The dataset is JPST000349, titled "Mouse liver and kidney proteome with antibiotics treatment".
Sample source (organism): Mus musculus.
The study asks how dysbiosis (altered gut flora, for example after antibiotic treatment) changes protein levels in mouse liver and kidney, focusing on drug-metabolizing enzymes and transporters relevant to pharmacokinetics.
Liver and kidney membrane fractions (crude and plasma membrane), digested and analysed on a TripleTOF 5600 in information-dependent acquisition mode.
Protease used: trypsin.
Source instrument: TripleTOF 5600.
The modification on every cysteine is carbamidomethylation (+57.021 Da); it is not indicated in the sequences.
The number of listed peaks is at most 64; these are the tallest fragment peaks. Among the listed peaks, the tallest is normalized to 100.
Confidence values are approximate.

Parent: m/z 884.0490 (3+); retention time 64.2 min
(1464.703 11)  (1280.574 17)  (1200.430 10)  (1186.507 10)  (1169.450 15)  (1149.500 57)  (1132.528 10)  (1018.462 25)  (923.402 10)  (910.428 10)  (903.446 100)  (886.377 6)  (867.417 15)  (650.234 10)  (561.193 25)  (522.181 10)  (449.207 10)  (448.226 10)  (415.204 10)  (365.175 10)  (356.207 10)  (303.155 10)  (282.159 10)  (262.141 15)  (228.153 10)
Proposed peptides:
1) SCTTESCNFVLAMMDPTTTAEQR | weak, 60%
Matched peaks:
903.45 y8+
1149.50 y10+
561.19 b5-H2O+
1018.46 y9+
1280.57 y11+
1464.70 y13+